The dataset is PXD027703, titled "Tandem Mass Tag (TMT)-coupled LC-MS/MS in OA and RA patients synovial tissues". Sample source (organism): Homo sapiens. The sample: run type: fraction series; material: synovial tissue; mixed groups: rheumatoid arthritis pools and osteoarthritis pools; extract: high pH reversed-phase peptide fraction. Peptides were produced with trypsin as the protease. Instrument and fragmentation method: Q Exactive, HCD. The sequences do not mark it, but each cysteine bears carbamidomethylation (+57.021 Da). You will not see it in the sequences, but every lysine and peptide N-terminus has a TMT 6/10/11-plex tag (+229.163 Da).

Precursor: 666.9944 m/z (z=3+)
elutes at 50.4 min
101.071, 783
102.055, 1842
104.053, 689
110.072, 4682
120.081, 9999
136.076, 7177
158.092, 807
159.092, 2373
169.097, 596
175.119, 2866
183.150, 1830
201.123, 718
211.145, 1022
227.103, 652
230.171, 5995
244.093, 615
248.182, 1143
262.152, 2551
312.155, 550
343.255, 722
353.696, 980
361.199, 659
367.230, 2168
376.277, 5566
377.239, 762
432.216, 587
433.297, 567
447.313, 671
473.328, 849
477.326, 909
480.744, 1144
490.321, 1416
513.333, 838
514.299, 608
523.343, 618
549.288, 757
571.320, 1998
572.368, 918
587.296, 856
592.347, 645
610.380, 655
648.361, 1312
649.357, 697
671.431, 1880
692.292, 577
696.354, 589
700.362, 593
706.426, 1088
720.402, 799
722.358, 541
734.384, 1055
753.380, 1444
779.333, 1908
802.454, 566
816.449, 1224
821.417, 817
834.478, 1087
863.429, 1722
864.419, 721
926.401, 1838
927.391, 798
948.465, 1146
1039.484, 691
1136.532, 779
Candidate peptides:
1. HFGYEPLFSWEDSR (confidence 0.99)
PTMs: only the fixed ones
Formula: C91[13C]4H128N21[15N]O26
Calculated monoisotopic mass: 1997.9475 Da
Bond coverage: 10 of 13
Protein match: 3 beta-hydroxysteroid dehydrogenase type 7 (HSD3B7, Q9H2F3)
Observed mass: 1997.961 Da
Residues the ladder does not order: S9-D12
Marked peaks:
101.071, 783 unassigned
102.055, 1842 Imm-E
104.053, 689 unassigned
110.072, 4682 Imm-H
120.081, 9999 Imm-F
136.076, 7177 Imm-Y
158.092, 807 y1-NH3
159.092, 2373 Imm-W
169.097, 596 unassigned
175.119, 2866 y1
183.150, 1830 int(PL-CO)
201.123, 718 unassigned
211.145, 1022 int(PL)
227.103, 652 int(EP)
230.171, 5995 whole tag
244.093, 615 unassigned
248.182, 1143 unassigned
262.152, 2551 y2
312.155, 550 unassigned
343.255, 722 unassigned
353.696, 980 unassigned
361.199, 659 unassigned
367.230, 2168 b1
376.277, 5566 unassigned
377.239, 762 unassigned
432.216, 587 b5 2+
433.297, 567 unassigned
447.313, 671 unassigned
473.328, 849 unassigned
477.326, 909 unassigned
480.744, 1144 b6 2+
490.321, 1416 unassigned
513.333, 838 unassigned
514.299, 608 b2
523.343, 618 unassigned
549.288, 757 unassigned
571.320, 1998 b3
572.368, 918 unassigned
587.296, 856 unassigned
592.347, 645 unassigned
610.380, 655 unassigned
648.361, 1312 unassigned
649.357, 697 unassigned
671.431, 1880 unassigned
692.292, 577 unassigned
696.354, 589 unassigned
700.362, 593 unassigned
706.426, 1088 unassigned
720.402, 799 unassigned
722.358, 541 unassigned
734.384, 1055 b4
753.380, 1444 unassigned
779.333, 1908 y6
802.454, 566 unassigned
816.449, 1224 unassigned
821.417, 817 unassigned
834.478, 1087 unassigned
863.429, 1722 b5
864.419, 721 unassigned
926.401, 1838 y7
927.391, 798 unassigned
948.465, 1146 unassigned
1039.484, 691 y8
1136.532, 779 y9